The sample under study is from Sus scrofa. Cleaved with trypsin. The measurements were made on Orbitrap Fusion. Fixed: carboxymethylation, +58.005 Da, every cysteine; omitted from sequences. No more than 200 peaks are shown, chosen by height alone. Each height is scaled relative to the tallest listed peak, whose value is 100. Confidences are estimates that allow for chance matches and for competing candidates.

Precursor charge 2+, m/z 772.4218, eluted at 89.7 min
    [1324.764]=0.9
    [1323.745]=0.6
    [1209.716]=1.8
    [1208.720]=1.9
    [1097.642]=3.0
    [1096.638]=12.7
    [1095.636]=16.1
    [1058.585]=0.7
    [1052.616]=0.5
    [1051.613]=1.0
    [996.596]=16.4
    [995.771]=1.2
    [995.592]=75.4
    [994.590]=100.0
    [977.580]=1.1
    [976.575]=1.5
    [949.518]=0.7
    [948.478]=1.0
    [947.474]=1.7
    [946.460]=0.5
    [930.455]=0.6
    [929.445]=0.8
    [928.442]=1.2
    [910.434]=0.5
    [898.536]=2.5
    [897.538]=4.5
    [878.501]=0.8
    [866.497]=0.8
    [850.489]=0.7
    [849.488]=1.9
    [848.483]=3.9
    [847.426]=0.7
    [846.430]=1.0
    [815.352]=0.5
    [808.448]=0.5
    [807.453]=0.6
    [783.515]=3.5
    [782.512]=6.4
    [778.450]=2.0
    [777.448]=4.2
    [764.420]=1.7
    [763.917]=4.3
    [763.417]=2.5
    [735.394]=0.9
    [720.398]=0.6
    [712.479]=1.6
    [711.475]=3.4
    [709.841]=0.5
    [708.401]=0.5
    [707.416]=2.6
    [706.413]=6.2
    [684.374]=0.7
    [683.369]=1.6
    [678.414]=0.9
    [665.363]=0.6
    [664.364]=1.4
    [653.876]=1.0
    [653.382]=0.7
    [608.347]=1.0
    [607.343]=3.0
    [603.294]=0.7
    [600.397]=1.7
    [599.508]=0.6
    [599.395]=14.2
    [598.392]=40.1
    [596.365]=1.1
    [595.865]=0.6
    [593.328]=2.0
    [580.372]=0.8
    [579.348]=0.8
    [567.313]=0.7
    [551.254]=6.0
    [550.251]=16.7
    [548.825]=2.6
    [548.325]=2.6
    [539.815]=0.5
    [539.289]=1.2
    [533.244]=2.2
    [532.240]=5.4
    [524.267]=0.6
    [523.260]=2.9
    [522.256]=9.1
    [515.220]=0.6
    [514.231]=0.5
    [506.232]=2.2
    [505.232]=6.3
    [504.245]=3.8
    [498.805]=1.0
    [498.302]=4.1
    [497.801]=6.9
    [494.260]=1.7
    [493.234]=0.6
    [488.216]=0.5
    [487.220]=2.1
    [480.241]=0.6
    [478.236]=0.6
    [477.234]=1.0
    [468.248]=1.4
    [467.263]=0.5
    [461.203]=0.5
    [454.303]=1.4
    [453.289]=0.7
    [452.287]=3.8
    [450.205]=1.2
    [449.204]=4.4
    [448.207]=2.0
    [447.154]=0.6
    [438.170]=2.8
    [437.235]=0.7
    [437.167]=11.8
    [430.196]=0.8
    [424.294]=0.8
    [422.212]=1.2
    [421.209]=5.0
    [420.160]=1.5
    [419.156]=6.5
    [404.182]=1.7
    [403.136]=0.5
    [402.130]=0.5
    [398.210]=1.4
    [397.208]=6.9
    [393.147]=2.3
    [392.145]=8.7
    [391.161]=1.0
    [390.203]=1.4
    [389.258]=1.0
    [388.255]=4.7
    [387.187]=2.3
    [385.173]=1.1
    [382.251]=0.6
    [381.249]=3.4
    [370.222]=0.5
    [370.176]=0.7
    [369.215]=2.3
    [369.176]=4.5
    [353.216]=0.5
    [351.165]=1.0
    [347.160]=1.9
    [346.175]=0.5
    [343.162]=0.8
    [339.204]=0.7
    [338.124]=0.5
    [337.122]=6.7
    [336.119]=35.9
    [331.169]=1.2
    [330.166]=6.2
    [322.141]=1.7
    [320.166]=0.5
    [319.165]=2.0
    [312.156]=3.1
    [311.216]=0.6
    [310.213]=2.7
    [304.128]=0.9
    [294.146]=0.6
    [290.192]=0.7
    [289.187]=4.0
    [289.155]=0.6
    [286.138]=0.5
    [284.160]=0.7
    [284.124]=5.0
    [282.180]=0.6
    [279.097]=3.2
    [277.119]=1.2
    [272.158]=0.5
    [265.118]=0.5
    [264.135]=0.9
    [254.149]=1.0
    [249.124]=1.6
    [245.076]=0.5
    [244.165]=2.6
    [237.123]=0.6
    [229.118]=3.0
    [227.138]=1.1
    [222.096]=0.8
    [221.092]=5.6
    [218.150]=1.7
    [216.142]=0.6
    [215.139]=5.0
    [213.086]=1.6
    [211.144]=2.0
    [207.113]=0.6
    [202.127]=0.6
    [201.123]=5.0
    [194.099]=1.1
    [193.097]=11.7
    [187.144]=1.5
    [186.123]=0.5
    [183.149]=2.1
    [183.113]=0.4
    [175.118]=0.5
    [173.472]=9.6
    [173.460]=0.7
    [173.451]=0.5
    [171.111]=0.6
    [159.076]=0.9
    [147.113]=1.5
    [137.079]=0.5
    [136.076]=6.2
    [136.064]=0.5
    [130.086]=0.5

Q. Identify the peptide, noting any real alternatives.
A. GYDLTPDAIPIVAAK
Reliability: very high
Alternatives: none

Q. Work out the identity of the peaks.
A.
130.086,y1-NH3+
136.076,imm. Y
137.079,imm. Y iso1
147.113,y1+
171.111,VA internal
183.149,IP-CO internal
187.144,LT-CO internal
193.097,a2+
194.099,a2+ iso1
201.123,y2-NH3+
202.127,y2-NH3+ iso1
211.144,IP internal
213.086,PD internal
215.139,LT internal
216.142,LT internal iso1
218.150,y2+
221.092,b2+
222.096,b2+ iso1
229.118,DL internal
272.158,y3-NH3+
279.097,YD internal
282.180,AIP internal
284.124,PDA internal
289.187,y3+
290.192,y3+ iso1
310.213,PIV internal
311.216,PIV internal iso1
312.156,DLT-H2O internal
330.166,DLT internal
331.169,DLT internal iso1
336.119,b3+
337.122,b3+ iso1
338.124,b3+ iso2
381.249,PIVA internal
382.251,PIVA internal iso1
385.173,TPDA internal
388.255,y4+
389.258,y4+ iso1
397.208,PDAI internal
398.210,PDAI internal iso1
421.209,a4+
422.212,a4+ iso1
449.204,b4+
450.205,b4+ iso1
452.287,PIVAA internal
453.289,PIVAA internal iso1
494.260,PDAIP internal
497.801,y10++
498.302,y10++ iso1
498.805,y10++ iso2
522.256,a5+
523.260,a5+ iso1
524.267,a5+ iso2
532.240,b5-H2O+
533.244,b5-H2O+ iso1
539.815,y11-NH3++
548.325,y11++
548.825,y11++ iso1
550.251,b5+
551.254,b5+ iso1
595.865,y12-H2O++
598.392,y6+
599.395,y6+ iso1
600.397,y6+ iso2
607.343,PDAIPI internal
608.347,PDAIPI internal iso1
711.475,y7+
712.479,y7+ iso1
735.394,y14-NH3++
763.417,precursor-H2O++
763.917,precursor-H2O++ iso1
764.420,precursor-H2O++ iso2
782.512,y8+
783.515,y8+ iso1
815.352,b8-H2O+
897.538,y9+
898.536,y9+ iso1
928.442,b9-H2O+
929.445,b9-H2O+ iso1
930.455,b9-H2O+ iso2
946.460,b9+
976.575,y10-H2O+
977.580,y10-H2O+ iso1
994.590,y10+
995.592,y10+ iso1
996.596,y10+ iso2
1095.636,y11+
1096.638,y11+ iso1
1097.642,y11+ iso2
1208.720,y12+
1209.716,y12+ iso1
1323.745,y13+

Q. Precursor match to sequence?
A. With a calculated m/z of 772.4220, the error comes to -0.2 ppm.

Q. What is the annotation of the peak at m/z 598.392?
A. m/z 598.392: y6+, the last 6 residues (PIVAAK), charge 1+.

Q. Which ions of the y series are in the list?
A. y1, y2, y3, y4, y6, y7, y8, y9, y10, y11, y12 and y13.

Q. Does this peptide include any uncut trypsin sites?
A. Count: 0.